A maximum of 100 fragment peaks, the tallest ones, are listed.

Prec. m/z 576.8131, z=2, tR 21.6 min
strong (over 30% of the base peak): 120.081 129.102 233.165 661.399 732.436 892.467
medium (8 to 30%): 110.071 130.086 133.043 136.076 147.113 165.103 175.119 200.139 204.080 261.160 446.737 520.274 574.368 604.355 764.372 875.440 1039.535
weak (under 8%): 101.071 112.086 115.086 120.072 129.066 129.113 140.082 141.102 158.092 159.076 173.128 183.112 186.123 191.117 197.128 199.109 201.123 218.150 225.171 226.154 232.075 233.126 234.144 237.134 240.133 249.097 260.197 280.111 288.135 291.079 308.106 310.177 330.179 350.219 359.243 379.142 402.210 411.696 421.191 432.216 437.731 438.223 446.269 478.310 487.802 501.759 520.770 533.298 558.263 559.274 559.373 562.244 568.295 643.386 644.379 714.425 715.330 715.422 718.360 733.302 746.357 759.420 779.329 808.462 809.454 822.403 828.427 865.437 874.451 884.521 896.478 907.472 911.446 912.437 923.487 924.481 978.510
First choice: IFC(cam)ASSRIAK (prob. 99%)
PTMs: carbamidomethylation on C3
Chemical formula: C50H85N15O14S
Theoretical neutral mass: 1151.6121 Da
Share of listed intensity explained: 68%
Cleavages seen: 8 of 9
Order not fixed by the main ion series: S6-R7
Fragment matches:
892.467 → y8
233.165 → a2
732.436 → y7
129.102 → y1-H2O
120.081 → immonium F
661.399 → y6
147.113 → y1
1039.535 → y9
446.737 → y8 2+
520.274 → y9 2+
133.043 → immonium C(cam)
130.086 → y1-NH3
261.160 → b2
875.440 → y8-NH3
574.368 → y5
200.139 → y2-H2O
204.080 → internal-C(cam)A-CO
308.106 → internal-FC(cam)
438.223 → y8-NH3 2+
218.150 → y2
874.451 → y8-H2O
644.379 → y6-NH3
421.191 → b3
280.111 → internal-FC(cam)-CO
643.386 → y6-H2O
112.086 → immonium R-NH3
232.075 → internal-C(cam)A
402.210 → internal-ASSR
437.731 → y8-H2O 2+
201.123 → y2-NH3
568.295 → p-NH3 2+
714.425 → y7-H2O
129.113 → immonium R
411.696 → b7 2+
159.076 → internal-AS
379.142 → internal-FC(cam)A

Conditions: Experimental condition: run type: standard. Fragmentation used: HCD. Sample: chemically synthesised peptides.